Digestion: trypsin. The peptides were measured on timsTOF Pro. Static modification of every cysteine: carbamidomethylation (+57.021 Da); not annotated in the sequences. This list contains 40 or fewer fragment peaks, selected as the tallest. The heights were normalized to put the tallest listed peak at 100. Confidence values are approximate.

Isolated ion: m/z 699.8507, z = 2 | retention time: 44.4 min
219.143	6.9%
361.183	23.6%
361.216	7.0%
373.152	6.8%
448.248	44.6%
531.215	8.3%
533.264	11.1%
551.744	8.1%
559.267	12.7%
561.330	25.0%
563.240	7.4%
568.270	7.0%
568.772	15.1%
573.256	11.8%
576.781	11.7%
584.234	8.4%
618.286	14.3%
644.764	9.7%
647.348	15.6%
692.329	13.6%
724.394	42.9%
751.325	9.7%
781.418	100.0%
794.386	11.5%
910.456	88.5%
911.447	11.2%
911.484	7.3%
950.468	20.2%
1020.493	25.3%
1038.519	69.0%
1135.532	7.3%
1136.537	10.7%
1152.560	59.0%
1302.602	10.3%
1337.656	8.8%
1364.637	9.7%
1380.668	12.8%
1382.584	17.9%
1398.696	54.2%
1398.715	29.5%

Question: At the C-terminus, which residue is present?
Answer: Arginine (R)

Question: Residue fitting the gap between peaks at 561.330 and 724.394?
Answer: It works out to 163.064, which fits tyrosine (Y) (residue mass 163.063).

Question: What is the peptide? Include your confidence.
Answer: FVNQEGYLSSVR (almost certain, 99%)

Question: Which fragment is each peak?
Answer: 361.18 (b3); 361.22 (y3); 448.25 (y4); 561.33 (y5); 568.27 (y10-NH3 2+); 576.78 (y10 2+); 618.29 (b5); 724.39 (y6); 781.42 (y7); 910.46 (y8); 1020.49 (y9-H2O); 1038.52 (y9); 1135.53 (y10-NH3); 1152.56 (y10); 1398.70 (p)

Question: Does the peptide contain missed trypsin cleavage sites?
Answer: None.

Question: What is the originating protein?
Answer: MANSC domain-containing protein (A0A8C9Z3W0, Sander lucioperca), residues 119 to 130.

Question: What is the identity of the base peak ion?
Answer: At m/z 781.418: y7, corresponding to the last 7 residues (GYLSSVR), charge 1+.